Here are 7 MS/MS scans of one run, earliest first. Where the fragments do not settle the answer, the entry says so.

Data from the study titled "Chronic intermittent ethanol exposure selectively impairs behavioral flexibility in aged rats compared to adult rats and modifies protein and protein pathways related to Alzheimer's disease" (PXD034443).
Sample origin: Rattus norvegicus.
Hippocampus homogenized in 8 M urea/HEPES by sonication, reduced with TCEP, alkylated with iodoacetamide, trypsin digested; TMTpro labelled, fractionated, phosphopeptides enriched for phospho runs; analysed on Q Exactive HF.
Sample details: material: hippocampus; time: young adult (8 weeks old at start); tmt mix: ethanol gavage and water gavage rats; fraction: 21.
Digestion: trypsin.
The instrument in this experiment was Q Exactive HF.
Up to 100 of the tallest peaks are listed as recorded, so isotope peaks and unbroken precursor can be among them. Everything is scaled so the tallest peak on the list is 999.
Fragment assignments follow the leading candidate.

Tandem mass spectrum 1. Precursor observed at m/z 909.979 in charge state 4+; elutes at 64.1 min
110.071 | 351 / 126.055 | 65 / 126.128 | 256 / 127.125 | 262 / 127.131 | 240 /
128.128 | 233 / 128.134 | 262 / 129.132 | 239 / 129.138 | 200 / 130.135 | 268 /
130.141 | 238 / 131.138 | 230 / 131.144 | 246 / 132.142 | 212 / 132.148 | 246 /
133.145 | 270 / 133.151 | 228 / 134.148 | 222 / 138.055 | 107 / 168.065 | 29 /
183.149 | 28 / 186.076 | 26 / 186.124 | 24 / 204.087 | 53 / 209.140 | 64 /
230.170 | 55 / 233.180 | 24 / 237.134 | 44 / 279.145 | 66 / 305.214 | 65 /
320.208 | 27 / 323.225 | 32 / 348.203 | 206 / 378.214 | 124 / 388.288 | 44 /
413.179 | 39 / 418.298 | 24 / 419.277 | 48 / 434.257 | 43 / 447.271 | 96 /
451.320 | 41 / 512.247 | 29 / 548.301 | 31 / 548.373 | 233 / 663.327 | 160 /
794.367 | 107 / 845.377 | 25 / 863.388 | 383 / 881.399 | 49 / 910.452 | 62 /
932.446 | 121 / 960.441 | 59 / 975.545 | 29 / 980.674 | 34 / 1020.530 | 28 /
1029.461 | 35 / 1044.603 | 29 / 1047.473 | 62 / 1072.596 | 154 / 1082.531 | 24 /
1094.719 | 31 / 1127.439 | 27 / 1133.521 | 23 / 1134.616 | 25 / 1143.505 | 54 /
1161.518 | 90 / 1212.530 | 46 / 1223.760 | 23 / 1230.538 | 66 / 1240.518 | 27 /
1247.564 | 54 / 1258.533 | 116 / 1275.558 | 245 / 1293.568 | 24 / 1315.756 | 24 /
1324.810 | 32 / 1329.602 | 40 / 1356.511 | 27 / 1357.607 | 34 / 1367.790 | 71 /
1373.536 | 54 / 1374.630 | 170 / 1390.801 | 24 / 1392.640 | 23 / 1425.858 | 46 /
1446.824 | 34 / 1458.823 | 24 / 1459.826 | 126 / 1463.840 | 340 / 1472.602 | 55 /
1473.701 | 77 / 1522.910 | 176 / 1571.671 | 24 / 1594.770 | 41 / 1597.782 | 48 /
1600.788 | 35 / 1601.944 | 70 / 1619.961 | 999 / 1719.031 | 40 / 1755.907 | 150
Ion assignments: 110.071: Imm-H, 126.128: reporter, 127.125: reporter, 127.131: reporter, 128.128: reporter, 128.134: reporter, 129.132: reporter, 129.138: reporter, 130.135: reporter, 130.141: reporter, 131.138: reporter, 131.144: reporter, 132.142: reporter, 132.148: reporter, 133.145: reporter, 133.151: reporter, 134.148: reporter, 209.140: int. HV-CO, 237.134: int. HV, 305.214: cleaved tag, 348.203: int. PIH, 434.257: b1, 447.271: int. VPIH, 451.320: y1, 548.301: b2, 548.373: y2, 663.327: b3, 794.367: b4, 863.388: b5-H2O, 881.399: b5, 960.441: b6-H2O, 975.545: int. PTTENK[+304.2071], 980.674: y3, 1047.473: b7-H3PO4, 1094.719: y4, 1127.439: b7-H2O, 1161.518: b8-H3PO4, 1223.760: y5, 1275.558: b9-H3PO4, 1324.810: y6, 1356.511: b9-NH3, 1373.536: b9, 1374.630: b10-H3PO4, 1425.858: y7, 1472.602: b10, 1473.701: b11-H3PO4, 1522.910: y8, 1571.671: b11, 1601.944: y9-H2O, 1619.961: y9, 1719.031: y10
Proposed peptides:
* [+304.2071]-ENDMSPS[+79.9663]NNVVPIHVPPTTENK[+304.2071]PK[+304.2071] (50%)
* [+304.2071]-ENDMS[+79.9663]PSNNVVPIHVPPTTENK[+304.2071]PK[+304.2071] (45%)
From protein: Ras-related protein Rab-11A (Rab11a, P62494) | Position in protein: 186-209 | Taxon: Rattus norvegicus | Precursor neutral mass: 3635.887 Da

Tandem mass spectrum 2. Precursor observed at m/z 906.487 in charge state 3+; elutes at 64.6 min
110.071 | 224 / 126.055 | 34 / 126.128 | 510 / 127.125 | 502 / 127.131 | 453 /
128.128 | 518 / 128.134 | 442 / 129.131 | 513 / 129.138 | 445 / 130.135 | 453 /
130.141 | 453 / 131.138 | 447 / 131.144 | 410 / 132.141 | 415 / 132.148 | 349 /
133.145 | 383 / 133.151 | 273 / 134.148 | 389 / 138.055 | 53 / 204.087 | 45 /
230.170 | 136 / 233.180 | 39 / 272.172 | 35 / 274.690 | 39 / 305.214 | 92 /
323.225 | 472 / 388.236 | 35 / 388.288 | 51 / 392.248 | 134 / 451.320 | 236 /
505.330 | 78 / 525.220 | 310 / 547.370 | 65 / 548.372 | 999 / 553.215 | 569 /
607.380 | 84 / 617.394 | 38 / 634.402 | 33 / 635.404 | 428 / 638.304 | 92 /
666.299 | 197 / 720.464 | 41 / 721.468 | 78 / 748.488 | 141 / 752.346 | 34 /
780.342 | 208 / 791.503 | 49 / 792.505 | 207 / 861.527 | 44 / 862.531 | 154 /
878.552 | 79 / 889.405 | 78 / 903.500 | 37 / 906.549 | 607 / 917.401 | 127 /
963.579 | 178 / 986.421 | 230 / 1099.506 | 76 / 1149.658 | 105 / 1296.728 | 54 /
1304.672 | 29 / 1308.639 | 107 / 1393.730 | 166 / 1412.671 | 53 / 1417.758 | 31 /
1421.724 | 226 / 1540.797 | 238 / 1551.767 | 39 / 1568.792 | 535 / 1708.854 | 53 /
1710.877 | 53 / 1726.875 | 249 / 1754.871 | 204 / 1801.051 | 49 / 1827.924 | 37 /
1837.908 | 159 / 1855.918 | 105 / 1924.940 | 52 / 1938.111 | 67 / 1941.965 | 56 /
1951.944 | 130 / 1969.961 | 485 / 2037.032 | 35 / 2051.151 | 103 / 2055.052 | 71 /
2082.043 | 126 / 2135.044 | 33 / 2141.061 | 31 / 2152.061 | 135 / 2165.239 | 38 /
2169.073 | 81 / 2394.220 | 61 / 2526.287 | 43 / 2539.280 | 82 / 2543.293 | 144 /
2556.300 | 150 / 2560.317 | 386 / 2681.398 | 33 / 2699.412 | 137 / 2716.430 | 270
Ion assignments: 110.071: Imm-H, 126.128: reporter, 127.125: reporter, 127.131: reporter, 128.128: reporter, 128.134: reporter, 129.131: reporter, 129.138: reporter, 130.135: reporter, 130.141: reporter, 131.138: reporter, 131.144: reporter, 132.141: reporter, 132.148: reporter, 133.145: reporter, 133.151: reporter, 134.148: reporter, 274.690: y2++, 305.214: cleaved tag, 451.320: y1, 548.372: y2, 617.394: y3-H2O, 635.404: y3, 748.488: y4, 862.531: y5, 963.579: y6, 1149.658: y7, 1296.728: y8, 1308.639: b10, 1393.730: a11, 1421.724: b11, 1540.797: a12, 1551.767: b12-NH3, 1568.792: b12, 1726.875: a13, 1754.871: b13, 1827.924: a14, 1837.908: b14-H2O, 1855.918: b14, 1941.965: a15, 1951.944: b15-H2O, 1969.961: b15, 2152.061: b17-H2O
Proposed peptides:
* [+304.2071]-FN[-17.0265]GGGHINHSIFWTNLSPK[+304.2071] (35%)
* [+304.2071]-FNGGGHIN[-17.0265]HSIFWTNLSPK[+304.2071] (35%)
Precursor neutral mass: 2716.439 Da

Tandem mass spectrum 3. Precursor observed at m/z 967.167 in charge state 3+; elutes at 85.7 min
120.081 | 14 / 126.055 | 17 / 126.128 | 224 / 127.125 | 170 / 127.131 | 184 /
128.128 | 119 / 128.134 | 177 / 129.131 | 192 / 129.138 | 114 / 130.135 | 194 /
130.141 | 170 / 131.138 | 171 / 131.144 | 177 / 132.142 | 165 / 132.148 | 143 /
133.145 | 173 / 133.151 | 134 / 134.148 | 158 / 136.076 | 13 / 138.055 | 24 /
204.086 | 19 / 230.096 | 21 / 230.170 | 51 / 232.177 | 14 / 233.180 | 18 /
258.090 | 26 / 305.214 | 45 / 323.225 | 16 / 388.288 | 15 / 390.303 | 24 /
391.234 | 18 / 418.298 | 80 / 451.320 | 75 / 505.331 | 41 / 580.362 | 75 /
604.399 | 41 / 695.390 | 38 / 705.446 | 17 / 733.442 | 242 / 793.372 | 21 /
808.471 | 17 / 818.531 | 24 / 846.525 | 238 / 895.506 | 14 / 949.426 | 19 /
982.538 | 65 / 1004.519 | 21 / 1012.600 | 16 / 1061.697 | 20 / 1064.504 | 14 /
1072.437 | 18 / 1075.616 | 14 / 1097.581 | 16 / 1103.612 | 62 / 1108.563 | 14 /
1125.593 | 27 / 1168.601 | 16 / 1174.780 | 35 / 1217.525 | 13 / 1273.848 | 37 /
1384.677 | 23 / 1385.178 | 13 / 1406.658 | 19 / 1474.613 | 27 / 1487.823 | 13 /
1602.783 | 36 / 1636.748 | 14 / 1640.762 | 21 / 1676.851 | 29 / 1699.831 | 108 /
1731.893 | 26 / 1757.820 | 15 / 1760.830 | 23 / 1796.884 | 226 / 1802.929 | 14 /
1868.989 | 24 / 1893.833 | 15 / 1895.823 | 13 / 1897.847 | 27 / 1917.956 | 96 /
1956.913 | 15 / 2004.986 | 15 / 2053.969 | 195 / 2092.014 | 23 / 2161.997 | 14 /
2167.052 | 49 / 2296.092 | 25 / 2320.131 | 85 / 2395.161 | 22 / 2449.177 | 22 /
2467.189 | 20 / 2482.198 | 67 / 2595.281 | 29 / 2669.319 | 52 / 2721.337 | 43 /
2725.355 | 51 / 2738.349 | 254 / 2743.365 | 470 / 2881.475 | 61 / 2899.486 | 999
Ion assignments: 126.128: reporter, 127.125: reporter, 127.131: reporter, 128.128: reporter, 128.134: reporter, 129.131: reporter, 129.138: reporter, 130.135: reporter, 130.141: reporter, 131.138: reporter, 131.144: reporter, 132.142: reporter, 132.148: reporter, 133.145: reporter, 133.151: reporter, 134.148: reporter, 230.096: int. PC[+57.0215]-CO, 258.090: int. PC[+57.0215], 305.214: cleaved tag, 390.303: a1, 391.234: int. PPPV, 418.298: b1, 451.320: y1, 505.331: b2, 580.362: y2, 604.399: b3, 695.390: y3, 705.446: a4, 733.442: b4, 793.372: y12-NH3++, 808.471: y4, 818.531: a5, 846.525: b5, 895.506: y5, 982.538: y6, 1075.616: a7, 1103.612: b7, 1168.601: y8, 1406.658: y10, 1602.783: y12, 1699.831: y13, 1731.893: b13, 1796.884: y14, 1802.929: b14, 1917.956: b15, 1956.913: y15, 2004.986: b16, 2053.969: y16, 2092.014: b17, 2167.052: y17, 2296.092: y18, 2320.131: b19, 2395.161: y19, 2449.177: b20, 2482.198: y20, 2899.486: prec
Proposed peptides:
* [+304.2071]-LSVEIPC[+57.0215]PPPVSEADSSIDEK[+304.2071], carrying a sodium ion in place of a proton (+21.982 Da) at an undetermined site (90%)
From protein: Microtubule-associated protein 2 (Map2, P15146) | Position in protein: 1176-1196 | Taxon: Rattus norvegicus | Precursor neutral mass: 2898.479 Da

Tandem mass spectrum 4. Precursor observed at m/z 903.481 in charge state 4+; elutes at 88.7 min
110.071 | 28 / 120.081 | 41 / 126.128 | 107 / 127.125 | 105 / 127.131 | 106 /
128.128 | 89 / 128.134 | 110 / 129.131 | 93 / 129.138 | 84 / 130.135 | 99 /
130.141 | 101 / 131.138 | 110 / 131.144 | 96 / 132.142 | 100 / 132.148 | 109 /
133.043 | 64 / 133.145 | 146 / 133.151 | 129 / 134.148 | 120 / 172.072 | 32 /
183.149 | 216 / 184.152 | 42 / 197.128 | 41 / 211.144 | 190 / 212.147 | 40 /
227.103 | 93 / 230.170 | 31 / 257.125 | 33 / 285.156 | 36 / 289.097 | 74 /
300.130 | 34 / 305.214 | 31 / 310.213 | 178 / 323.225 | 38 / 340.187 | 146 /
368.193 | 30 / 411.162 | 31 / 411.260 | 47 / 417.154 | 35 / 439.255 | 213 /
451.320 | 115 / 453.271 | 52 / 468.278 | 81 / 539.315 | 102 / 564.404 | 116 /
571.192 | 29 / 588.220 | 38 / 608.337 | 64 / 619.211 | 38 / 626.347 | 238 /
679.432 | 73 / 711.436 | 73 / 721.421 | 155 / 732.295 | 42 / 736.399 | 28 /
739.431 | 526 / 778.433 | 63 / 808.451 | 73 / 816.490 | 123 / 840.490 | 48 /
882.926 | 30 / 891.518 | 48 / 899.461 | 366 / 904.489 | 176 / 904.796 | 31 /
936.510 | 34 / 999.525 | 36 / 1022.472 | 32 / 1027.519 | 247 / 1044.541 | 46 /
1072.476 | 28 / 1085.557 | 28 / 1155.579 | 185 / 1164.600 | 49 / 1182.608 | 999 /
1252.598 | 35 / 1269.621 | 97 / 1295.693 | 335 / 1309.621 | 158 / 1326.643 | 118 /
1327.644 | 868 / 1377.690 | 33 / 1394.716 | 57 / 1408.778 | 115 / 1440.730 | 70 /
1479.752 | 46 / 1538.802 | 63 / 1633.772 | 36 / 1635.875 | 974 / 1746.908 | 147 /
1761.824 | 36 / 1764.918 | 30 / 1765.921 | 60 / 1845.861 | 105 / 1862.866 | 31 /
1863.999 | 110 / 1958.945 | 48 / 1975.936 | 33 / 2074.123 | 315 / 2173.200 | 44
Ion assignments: 110.071: Imm-H, 126.128: reporter, 127.125: reporter, 127.131: reporter, 128.128: reporter, 128.134: reporter, 129.131: reporter, 129.138: reporter, 130.135: reporter, 130.141: reporter, 131.138: reporter, 131.144: reporter, 132.142: reporter, 132.148: reporter, 133.043: Imm-C(cam), 133.145: reporter, 133.151: reporter, 134.148: reporter, 172.072: int. NG, 183.149: int. PI-CO, 184.152: int. PI-CO isotope, 197.128: int. VP, 211.144: int. PI, 212.147: int. PI isotope, 227.103: int. EP, 257.125: int. QQ, 285.156: int. NGI, 289.097: int. C[+57.0215]Q, 300.130: int. QNG, 305.214: cleaved tag, 310.213: int. IVP, 340.187: int. PEI, 417.154: int. C[+57.0215]QQ, 439.255: int. PIVE, 451.320: y1, 453.271: int. PEIL, 468.278: b1, 539.315: b2, 564.404: y2, 608.337: b3-H2O, 619.211: int. PD[-18.0106]GDHD, 626.347: b3, 679.432: y3, 711.436: a4, 721.421: b4-H2O, 739.431: b4, 816.490: y4, 899.461: b5, 999.525: a6, 1027.519: b6, 1085.557: y7, 1155.579: b7, 1164.600: y8-H2O, 1182.608: y8, 1252.598: b8-NH3, 1269.621: b8, 1295.693: y9, 1309.621: b9-NH3, 1326.643: b9, 1408.778: y10, 1538.802: b11
Proposed peptides:
* [+304.2071]-YASIC[+57.0215]QQNGIVPIVEPEILPD[-18.0106]GDHDLK[+304.2071] (45%)
* [+304.2071]-YASIC[+57.0215]QQNGIVPIVEPEILPDGD[-18.0106]HDLK[+304.2071] (40%)
Precursor neutral mass: 3609.895 Da

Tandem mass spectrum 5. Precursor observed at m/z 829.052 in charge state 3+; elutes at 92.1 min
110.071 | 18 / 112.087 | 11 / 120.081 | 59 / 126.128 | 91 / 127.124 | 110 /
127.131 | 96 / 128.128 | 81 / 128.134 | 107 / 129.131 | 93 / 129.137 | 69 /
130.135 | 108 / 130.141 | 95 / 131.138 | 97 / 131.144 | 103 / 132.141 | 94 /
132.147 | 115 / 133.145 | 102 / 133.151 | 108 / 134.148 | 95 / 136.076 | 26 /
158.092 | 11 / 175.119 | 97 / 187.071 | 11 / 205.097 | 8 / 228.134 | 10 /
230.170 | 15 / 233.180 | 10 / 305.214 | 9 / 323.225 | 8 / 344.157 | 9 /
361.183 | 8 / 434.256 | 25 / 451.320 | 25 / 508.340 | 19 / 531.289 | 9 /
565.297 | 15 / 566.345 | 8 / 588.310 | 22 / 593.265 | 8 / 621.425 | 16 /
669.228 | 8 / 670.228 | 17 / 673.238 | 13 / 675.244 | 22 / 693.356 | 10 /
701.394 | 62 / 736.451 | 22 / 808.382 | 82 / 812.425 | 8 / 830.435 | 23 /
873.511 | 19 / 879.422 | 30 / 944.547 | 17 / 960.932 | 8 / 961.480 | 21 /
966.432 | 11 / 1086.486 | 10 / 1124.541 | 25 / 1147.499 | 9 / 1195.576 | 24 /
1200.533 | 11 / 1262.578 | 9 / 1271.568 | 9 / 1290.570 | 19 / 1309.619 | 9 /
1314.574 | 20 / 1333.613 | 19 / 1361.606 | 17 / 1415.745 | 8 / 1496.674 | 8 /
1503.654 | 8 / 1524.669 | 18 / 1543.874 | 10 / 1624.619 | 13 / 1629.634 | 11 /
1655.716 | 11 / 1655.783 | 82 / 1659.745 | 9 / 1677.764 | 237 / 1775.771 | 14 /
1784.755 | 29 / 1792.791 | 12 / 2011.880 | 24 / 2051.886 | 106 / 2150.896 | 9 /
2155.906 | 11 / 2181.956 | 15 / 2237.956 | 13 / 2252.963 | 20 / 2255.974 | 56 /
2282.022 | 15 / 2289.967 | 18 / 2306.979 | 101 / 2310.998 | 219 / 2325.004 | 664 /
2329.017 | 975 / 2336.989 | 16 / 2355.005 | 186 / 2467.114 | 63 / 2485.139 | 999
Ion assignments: -
Proposed peptides: no reliable match
Precursor neutral mass: 2484.134 Da

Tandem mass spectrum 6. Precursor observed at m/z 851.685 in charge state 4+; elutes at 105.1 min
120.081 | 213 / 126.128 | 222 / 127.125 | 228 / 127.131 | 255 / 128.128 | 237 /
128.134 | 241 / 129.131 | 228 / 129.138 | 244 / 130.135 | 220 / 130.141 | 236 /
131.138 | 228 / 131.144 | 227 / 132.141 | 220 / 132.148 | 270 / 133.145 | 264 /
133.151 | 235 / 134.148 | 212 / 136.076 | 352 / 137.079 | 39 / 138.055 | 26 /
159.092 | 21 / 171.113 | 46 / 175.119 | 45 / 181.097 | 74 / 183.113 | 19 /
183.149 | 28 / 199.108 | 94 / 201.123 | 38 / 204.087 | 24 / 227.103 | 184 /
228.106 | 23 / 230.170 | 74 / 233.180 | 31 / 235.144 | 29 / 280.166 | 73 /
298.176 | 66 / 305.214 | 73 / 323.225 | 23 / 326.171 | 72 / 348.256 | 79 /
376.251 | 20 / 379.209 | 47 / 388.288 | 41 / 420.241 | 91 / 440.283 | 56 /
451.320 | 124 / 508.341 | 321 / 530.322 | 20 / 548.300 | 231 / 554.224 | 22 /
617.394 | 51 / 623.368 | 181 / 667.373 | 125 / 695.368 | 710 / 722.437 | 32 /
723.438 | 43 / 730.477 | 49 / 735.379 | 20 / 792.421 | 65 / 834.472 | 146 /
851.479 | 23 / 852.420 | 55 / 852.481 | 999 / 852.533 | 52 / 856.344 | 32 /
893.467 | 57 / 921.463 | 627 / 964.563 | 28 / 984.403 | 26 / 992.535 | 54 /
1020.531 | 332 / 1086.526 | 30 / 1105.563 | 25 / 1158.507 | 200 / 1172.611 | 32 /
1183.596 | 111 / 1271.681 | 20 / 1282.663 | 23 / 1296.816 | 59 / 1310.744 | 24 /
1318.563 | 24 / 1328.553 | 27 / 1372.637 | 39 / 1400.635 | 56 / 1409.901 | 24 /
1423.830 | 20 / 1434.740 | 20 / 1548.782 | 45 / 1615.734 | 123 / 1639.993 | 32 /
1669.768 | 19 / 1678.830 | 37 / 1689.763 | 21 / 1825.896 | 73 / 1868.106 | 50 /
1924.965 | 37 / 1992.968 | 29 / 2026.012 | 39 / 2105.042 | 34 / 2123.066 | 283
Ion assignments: 120.081: Imm-F, 126.128: reporter, 127.125: reporter, 127.131: reporter, 128.128: reporter, 128.134: reporter, 129.131: reporter, 129.138: reporter, 130.135: reporter, 130.141: reporter, 131.138: reporter, 131.144: reporter, 132.141: reporter, 132.148: reporter, 133.145: reporter, 133.151: reporter, 134.148: reporter, 136.076: Imm-Y, 137.079: Imm-Y isotope, 171.113: int. VA, 181.097: int. PT-H2O, 183.113: int. TV-H2O, 199.108: int. PT, 201.123: int. TV, 227.103: int. PE, 228.106: int. PE isotope, 280.166: int. VPT-H2O, 298.176: int. VPT, 305.214: cleaved tag, 326.171: int. PEV, 420.241: b1, 451.320: y1, 508.341: y2, 548.300: b2, 554.224: int. FENY, 623.368: y3, 667.373: a3, 695.368: b3, 722.437: y4, 792.421: b4, 893.467: a5, 921.463: b5, 964.563: y6, 992.535: a6, 1020.531: b6, 1172.611: y8, 1183.596: b7, 1271.681: y9, 1282.663: b8, 1434.740: y10, 1548.782: y11, 2105.042: y16-NH3
Proposed peptides:
* [+304.2071]-DQFPEVYVPTVFENYVADIEVDGK[+304.2071] and a sodium ion in place of a proton (+21.982 Da), position not fixed by the fragments (90%)
Precursor neutral mass: 3402.711 Da

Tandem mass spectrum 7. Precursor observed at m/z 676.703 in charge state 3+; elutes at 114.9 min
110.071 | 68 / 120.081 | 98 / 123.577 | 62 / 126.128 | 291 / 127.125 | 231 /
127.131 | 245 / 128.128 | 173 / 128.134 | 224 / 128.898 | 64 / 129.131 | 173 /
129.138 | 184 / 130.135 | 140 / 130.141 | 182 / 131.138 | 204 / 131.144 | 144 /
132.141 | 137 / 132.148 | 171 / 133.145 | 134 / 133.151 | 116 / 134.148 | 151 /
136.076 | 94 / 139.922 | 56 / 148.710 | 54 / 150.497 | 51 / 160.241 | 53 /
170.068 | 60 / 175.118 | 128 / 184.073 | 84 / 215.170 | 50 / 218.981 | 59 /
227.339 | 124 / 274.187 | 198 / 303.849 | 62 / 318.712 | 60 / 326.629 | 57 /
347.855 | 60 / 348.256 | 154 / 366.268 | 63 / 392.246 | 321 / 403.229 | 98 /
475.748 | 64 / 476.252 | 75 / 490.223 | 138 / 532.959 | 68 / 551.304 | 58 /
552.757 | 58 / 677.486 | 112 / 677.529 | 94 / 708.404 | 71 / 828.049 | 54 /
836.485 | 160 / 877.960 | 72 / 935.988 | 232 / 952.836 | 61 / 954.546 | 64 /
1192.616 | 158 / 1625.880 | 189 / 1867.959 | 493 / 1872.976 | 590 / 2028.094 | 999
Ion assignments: 120.081: Imm-F, 126.128: reporter, 127.125: reporter, 127.131: reporter, 128.128: reporter, 128.134: reporter, 129.131: reporter, 129.138: reporter, 130.135: reporter, 130.141: reporter, 131.138: reporter, 131.144: reporter, 132.141: reporter, 132.148: reporter, 133.145: reporter, 133.151: reporter, 134.148: reporter, 175.118: y1, 274.187: y2, 348.256: a1, 403.229: y3, 475.748: y8++, 476.252: y8++ isotope, 836.485: b5, 1192.616: y10, 1625.880: b12, 2028.094: prec
Proposed peptides:
* [+304.2071]-AVFVDLEPTVIDEVR plus a sodium ion in place of a proton (+21.982 Da), site not determined (40%)
Precursor neutral mass: 2027.087 Da